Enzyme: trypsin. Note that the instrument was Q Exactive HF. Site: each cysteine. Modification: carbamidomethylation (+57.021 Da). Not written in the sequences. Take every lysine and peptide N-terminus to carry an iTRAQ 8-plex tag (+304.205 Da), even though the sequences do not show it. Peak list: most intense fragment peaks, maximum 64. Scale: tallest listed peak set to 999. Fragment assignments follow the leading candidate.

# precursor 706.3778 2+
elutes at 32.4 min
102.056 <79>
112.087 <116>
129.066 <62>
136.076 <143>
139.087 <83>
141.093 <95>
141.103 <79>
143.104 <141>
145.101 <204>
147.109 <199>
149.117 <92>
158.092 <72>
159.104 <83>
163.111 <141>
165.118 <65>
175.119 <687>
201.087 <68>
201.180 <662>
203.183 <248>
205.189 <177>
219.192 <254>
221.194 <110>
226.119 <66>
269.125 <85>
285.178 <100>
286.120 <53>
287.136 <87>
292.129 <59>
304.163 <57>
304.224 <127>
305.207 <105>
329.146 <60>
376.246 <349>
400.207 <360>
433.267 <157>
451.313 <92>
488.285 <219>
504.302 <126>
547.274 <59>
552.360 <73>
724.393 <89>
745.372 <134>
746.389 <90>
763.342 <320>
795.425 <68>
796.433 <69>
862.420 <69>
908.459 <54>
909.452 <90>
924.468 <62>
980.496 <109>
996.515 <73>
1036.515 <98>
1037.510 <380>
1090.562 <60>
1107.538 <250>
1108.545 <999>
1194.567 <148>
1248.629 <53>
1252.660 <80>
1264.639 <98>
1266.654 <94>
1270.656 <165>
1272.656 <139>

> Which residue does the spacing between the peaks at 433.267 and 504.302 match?
Delta = 71.035; match: alanine (A) (residue mass 71.037).

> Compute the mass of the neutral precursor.
1410.741 Da, from (m/z − 1.00728) × 2.

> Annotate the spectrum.
175.119 [y1 +R]; 304.163 [y2 +E]; 488.285 [y4 +AL]; 745.372 [y7 +GAE]; 908.459 [y8 +Y]; 1036.515 [y10 +GA]; 376.246 [b1 +A]; 433.267 [b2 +G]; 504.302 [b3 +A]; 724.393 [b5 +YG]; 795.425 [b6 +A]; 924.468 [b7 +E]; 158.092 [y1-NH3]; 287.136 [y2-NH3]; 1090.562 [b9-H2O]; 292.129 [int GAY]; 329.146 [int GAEA]; 102.056 [imm. E]; 112.087 [imm. R-NH3]; 136.076 [imm. Y]; 796.433 [b6 13C]

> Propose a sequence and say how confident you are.
AGAYGAEALER
Posterior probability: 0.99
Alternative assignments: none close

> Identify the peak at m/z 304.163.
For m/z 304.163, the assignment is y2: the last 2 residues (ER), charge 1+.

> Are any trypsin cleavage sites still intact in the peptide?
No, none.

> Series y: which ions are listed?
y1, y2, y4, y7, y8 and y10.